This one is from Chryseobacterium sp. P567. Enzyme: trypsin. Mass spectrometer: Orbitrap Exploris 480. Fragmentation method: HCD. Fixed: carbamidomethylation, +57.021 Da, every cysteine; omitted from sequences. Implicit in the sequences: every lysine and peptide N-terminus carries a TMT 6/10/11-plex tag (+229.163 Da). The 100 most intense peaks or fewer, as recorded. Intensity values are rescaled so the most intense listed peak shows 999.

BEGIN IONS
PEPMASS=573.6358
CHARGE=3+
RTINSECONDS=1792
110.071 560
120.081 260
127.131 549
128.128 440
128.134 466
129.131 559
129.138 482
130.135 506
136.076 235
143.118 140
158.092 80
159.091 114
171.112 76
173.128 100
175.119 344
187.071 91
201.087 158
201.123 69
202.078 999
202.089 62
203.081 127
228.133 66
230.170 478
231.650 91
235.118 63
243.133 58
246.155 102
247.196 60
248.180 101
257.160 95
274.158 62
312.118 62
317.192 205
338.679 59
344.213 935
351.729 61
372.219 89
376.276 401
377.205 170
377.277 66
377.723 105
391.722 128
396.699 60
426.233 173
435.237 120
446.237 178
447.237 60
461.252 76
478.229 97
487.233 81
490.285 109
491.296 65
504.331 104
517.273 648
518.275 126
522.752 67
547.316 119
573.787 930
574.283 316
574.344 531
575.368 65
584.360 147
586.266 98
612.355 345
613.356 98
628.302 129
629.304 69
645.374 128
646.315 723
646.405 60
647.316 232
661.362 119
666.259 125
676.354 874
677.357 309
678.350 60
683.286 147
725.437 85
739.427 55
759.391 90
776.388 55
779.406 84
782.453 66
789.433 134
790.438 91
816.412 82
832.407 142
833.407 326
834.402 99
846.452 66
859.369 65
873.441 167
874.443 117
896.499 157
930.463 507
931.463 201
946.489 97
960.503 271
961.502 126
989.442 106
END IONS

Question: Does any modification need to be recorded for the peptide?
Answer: Yep: oxidation on M1.

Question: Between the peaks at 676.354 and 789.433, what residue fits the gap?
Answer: For a gap of 113.079, the match is leucine or isoleucine (L/I), with residue mass 113.084.

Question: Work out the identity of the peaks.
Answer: 175.12 is y1, 246.16 is y2, 317.19 is y3, 446.24 is y4, 517.27 is y5, 646.32 is y6, 759.39 is y7, 816.41 is y8, 873.44 is y9, 930.46 is y10, 377.21 is b1, 490.29 is b2, 547.32 is b3, 676.35 is b4, 789.43 is b5, 846.45 is b6, 960.50 is b8, 158.09 is y1-NH3, 628.30 is y6-H2O, 612.36 is b4-CH4SO, 725.44 is b5-CH4SO, 896.50 is b8-CH4SO, 228.13 is internal-IGG, 230.17 is whole tag, 127.13 is reporter, 128.13 is reporter, 128.13 is reporter, 129.13 is reporter, 129.14 is reporter, 130.14 is reporter, 447.24 is y4 isotope, 518.28 is y5 isotope, 613.36 is b4-CH4SO isotope, 629.30 is y6-H2O isotope, 647.32 is y6 isotope, 677.36 is b4 isotope, 790.44 is b5 isotope, 874.44 is y9 isotope, 931.46 is y10 isotope, 961.50 is b8 isotope

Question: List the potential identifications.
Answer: M[Oxidation]IGEIGGGLEAEAAR
How sure: almost certain

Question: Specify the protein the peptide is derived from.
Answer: Succinate--CoA ligase [ADP-forming] subunit alpha (sucD, A0A1Z3W3T2, Chryseobacterium indologenes), residues 206 to 220 (not unique: other genes encoding it, 1).

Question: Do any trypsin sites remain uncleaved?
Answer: None present.